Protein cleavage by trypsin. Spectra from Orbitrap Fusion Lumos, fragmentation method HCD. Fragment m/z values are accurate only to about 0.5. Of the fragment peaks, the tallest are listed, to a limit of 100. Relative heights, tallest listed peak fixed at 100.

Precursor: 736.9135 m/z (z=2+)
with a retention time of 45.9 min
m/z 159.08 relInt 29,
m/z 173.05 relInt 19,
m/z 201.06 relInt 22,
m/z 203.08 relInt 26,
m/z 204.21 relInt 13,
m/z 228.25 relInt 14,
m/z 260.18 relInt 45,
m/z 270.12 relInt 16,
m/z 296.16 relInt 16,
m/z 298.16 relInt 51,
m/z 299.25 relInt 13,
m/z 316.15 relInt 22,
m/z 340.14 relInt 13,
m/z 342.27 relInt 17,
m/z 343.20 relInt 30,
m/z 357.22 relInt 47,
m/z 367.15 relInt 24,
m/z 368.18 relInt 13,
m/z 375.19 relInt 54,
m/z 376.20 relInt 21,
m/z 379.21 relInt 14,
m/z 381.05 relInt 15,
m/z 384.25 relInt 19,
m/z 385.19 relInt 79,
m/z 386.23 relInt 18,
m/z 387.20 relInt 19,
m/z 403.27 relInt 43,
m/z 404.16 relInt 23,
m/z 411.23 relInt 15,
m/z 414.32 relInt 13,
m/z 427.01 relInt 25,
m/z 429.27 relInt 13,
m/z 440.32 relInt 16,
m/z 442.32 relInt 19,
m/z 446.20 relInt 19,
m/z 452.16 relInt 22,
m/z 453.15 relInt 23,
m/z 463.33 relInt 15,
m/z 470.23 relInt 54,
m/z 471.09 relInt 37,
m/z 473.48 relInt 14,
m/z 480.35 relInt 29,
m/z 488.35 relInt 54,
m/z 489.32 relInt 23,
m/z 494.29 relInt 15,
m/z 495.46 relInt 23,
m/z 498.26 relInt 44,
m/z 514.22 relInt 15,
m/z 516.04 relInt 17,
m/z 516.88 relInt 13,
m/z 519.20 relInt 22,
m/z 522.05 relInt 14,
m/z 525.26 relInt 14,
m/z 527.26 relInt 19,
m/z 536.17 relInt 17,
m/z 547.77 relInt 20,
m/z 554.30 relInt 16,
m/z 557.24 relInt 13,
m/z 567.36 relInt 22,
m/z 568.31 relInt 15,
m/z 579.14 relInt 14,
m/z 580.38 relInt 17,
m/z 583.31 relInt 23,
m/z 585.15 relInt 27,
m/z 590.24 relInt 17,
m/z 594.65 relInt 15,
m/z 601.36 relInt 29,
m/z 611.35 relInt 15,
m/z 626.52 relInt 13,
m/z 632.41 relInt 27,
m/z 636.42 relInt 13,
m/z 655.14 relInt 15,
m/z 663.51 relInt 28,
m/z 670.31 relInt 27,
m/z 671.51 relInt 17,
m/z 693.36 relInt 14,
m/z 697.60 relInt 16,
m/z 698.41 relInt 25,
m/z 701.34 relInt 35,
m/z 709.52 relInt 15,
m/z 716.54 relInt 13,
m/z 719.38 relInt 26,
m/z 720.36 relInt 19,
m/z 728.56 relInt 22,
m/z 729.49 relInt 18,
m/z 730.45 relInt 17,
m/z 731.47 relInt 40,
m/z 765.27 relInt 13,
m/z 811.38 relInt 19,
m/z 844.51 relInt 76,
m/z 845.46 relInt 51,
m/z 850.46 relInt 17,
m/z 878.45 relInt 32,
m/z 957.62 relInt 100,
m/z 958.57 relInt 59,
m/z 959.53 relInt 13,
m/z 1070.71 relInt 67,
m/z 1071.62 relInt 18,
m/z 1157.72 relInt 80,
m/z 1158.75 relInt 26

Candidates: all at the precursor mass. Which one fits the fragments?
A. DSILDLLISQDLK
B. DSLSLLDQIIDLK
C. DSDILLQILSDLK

The answer is B, DSLSLLDQIIDLK. A count of matched b and y ions gives 8 for A, 15 for B and 4 for C.

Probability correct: 0.99
Peak assignments: 203.08 (b2+), 260.18 (y2+), 298.16 (b3-H2O+), 316.15 (b3+), 357.22 (y3-H2O+), 375.19 (y3+), 385.19 (b4-H2O+), 386.23 (b4-H2O+ isotope), 403.27 (b4+), 488.35 (y4+), 489.32 (y4+ isotope), 498.26 (b5-H2O+), 601.36 (y5+), 611.35 (b6-H2O+), 729.49 (y6+), 844.51 (y7+), 845.46 (y7+ isotope), 957.62 (y8+), 958.57 (y8+ isotope), 1070.71 (y9+), 1071.62 (y9+ isotope), 1157.72 (y10+), 1158.75 (y10+ isotope)